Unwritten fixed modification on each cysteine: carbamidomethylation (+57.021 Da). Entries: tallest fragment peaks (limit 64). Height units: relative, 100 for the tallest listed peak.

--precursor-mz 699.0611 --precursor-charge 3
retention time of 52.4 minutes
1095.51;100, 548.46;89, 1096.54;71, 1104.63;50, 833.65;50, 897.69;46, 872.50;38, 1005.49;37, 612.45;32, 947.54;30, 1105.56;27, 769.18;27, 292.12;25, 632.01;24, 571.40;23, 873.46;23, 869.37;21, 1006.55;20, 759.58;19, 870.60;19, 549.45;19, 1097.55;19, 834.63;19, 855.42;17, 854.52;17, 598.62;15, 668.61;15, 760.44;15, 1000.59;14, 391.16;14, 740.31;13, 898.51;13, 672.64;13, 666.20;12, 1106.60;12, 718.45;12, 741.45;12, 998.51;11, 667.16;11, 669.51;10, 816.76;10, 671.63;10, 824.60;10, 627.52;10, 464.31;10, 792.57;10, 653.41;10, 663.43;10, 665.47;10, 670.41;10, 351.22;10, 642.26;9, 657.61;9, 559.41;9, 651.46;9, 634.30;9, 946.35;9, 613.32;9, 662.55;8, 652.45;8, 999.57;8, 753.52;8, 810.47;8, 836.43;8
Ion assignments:
351.22: y3 +GFK
464.31: y4 +I
740.31: y6 +YI
869.37: y7 +E
998.51: y8 +E
1095.51: y9 +P
548.46: y9 2+
612.45: y10 2+ +K
718.45: y12 2+ +VL
769.18: y13 2+ +T
833.65: y14 2+ +E
897.69: y15 2+ +K
947.54: y16 2+ +V
872.50: b8
1000.59: b9 +K
816.76: b14 2+
642.26: b6-H2O
854.52: b8-H2O
855.42: b8-NH3
559.41: b5 or y5-H2O
873.46: b8 13C
999.57: y8 13C
1096.54: y9 13C
Possible identities:
* TTVKETVLKPEEYIIGFK (99%)
PTMs: none
Molecular formula: C98H159N21O29
Calculated monoisotopic mass: 2094.1613 Da
Matched intensity: 52%
Bonds covered: 12 of 17
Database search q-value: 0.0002
From protein: Thiol-dependent reductase 1 (TCDM_06784, V5DBY4)
Location: 195-212
Species: Trypanosoma cruzi
Measured neutral mass: 2094.161 Da

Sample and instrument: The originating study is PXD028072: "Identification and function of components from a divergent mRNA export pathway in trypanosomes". Sampled organism(s): Trypanosoma cruzi Dm28c. Experimental condition: strain: Dm28c; genotype: wild type. Protease: trypsin. The measurements were made on LTQ Orbitrap XL ETD. Fragment m/z values are accurate only to about 0.5.